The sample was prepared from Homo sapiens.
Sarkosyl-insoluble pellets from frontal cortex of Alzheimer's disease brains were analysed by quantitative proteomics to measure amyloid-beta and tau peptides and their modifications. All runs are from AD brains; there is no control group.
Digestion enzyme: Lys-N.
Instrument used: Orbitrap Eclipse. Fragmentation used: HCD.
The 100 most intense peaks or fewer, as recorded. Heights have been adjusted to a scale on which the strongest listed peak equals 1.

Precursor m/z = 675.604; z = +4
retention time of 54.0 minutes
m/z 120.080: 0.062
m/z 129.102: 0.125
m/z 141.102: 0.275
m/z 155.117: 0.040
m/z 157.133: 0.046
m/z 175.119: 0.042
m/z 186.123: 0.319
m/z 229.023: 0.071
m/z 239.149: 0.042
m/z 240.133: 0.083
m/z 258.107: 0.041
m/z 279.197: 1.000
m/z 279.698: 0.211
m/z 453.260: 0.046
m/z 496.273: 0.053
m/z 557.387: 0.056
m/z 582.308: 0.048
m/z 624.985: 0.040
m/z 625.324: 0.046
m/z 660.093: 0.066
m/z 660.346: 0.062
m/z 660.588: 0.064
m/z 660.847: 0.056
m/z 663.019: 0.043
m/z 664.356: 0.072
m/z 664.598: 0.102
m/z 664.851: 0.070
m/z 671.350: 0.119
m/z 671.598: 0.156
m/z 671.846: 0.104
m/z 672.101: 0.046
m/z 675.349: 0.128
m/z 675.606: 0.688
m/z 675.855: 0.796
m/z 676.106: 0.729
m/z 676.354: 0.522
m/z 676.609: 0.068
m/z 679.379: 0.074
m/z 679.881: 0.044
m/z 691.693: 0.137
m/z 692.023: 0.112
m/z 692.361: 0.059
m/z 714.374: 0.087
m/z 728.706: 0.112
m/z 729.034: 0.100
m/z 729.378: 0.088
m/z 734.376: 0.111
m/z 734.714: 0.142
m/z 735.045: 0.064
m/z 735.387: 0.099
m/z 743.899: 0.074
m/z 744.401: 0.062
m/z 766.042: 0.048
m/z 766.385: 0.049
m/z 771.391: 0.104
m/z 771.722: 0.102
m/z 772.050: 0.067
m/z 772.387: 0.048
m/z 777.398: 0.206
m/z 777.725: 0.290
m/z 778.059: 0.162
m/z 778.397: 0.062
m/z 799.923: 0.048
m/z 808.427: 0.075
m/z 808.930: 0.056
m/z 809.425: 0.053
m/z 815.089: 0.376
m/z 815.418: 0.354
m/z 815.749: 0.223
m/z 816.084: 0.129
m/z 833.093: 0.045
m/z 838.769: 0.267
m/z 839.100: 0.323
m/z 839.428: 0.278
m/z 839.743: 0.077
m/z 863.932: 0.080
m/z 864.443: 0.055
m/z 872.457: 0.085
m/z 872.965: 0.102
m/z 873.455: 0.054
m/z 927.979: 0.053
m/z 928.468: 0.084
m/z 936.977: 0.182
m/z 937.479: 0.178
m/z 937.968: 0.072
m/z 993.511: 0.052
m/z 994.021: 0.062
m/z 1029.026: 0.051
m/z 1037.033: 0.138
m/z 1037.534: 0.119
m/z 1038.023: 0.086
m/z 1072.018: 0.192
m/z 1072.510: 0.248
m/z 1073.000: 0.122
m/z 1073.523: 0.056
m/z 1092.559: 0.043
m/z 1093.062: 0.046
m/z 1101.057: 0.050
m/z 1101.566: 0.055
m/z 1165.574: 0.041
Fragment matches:
175.119,y1 +R
557.387,y4 +LRI
279.197,y4²⁺
679.379,y12²⁺
453.260,y12³⁺
743.899,y13²⁺ +E
496.273,y13³⁺
808.427,y14²⁺ +E
872.457,y15²⁺ +Q
936.977,y16²⁺ +E
624.985,y16³⁺
993.511,y17²⁺ +I
1037.033,y18²⁺ +S
691.693,y18³⁺
1101.057,y19²⁺ +Q
734.376,y19³⁺
1165.574,y20²⁺ +E
777.398,y20³⁺
815.089,y21³⁺ +I
838.769,y22³⁺ +A
714.374,b6
1072.018,b19²⁺
799.923,y14-NH3²⁺
863.932,y15-NH3²⁺
927.979,y16-H2O²⁺
928.468,y16-NH3²⁺
239.149,b2-H2O
240.133,b2-NH3
120.080,b2-H2O²⁺
671.350,prec-NH3⁴⁺
675.606,prec⁴⁺
258.107,internal EQ
279.698,y4²⁺ iso1
625.324,y16³⁺ iso1
671.598,prec-NH3⁴⁺ iso1
671.846,prec-NH3⁴⁺ iso2
672.101,prec-NH3⁴⁺ iso3
675.855,prec⁴⁺ iso1
676.106,prec⁴⁺ iso2
676.354,prec⁴⁺ iso3
679.881,y12²⁺ iso1
692.023,y18³⁺ iso1
692.361,y18³⁺ iso2
734.714,y19³⁺ iso1
735.045,y19³⁺ iso2
744.401,y13²⁺ iso1
777.725,y20³⁺ iso1
778.059,y20³⁺ iso2
778.397,y20³⁺ iso3
808.930,y14²⁺ iso1
809.425,y14²⁺ iso2
815.418,y21³⁺ iso1
815.749,y21³⁺ iso2
816.084,y21³⁺ iso3
839.100,y22³⁺ iso1
839.428,y22³⁺ iso2
872.965,y15²⁺ iso1
937.479,y16²⁺ iso1
994.021,y17²⁺ iso1
1037.534,y18²⁺ iso1
1101.566,y19²⁺ iso1
Shortlist:
  K[+57.0215]AIEQSIEQEEGLNRSSADLRIR (low, 60%)
  [+57.0215]-KAIEQSIEQEEGLNRSSADLRIR (very low, 25%)
The site of the modification is ambiguous.
Protein match: Syntaxin-1B (STX1B, P61266); Residues: 93-115; Measured neutral mass: 2698.387 Da